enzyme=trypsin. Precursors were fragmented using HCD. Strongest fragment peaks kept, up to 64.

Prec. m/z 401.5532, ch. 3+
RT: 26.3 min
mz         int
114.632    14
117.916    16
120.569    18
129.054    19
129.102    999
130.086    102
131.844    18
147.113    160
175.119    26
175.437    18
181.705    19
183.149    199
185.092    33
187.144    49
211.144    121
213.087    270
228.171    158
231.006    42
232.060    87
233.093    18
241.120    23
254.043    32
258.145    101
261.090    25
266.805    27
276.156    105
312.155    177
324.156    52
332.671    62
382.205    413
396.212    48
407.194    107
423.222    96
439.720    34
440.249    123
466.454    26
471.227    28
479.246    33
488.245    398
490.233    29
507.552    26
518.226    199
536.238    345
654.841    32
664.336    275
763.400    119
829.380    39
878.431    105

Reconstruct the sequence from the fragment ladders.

With a charge of 3+, the precursor at m/z 401.5532 amounts to 1201.638 Da as a neutral molecule.

y ions in order from the C-terminus, measured from water plus a proton (19.018):
y1 147.113: +128.095 = K
y2 276.156: +129.043 = E
y3 407.194: +131.038 = M
y4 536.238: +129.044 = E
y5 664.336: +128.098 = K
y6 763.400: +99.064 = V
y7 878.431: +115.031 = D
Remaining mass between the last y ion and MH+: 324.21 = an unresolved gap

With a proton (1.007) as the starting point, the b ladder from the N-terminus reads:
b2 228.171: +227.164 = a gap consistent with K + V
b4 440.249: +212.078 = a gap consistent with D + P

b 228.171 plus y 878.431 differs from the neutral mass plus two protons by 97.05 = P

Combined: [gap 227.164]PDVKEMEK. These steps give only the mass of each gap.

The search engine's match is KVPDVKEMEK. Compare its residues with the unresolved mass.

KV weighs 227.163, for the gap of 227.164.
Whole peptide: calculated 1201.638 Da, measured 1201.638.

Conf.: 99%
Fragment assignments: y1 at 147.113 | y2 at 276.156 | y3 at 407.194 | y4 at 536.238 | y5 at 664.336 | y5²⁺ at 332.671 | y6 at 763.400 | y6²⁺ at 382.205 | y7 at 878.431 | y7²⁺ at 439.720 | y8²⁺ at 488.245 | b2 at 228.171 | b4 at 440.249 | y1-H2O at 129.102 | y1-NH3 at 130.086 | y2-H2O at 258.145 | y4-H2O at 518.226 | y5-NH3²⁺ at 324.156 | b2-NH3 at 211.144 | b4-NH3 at 423.222 | internal PD-CO at 185.092 | internal PD at 213.087 | internal EM at 261.090 | internal VPD at 312.155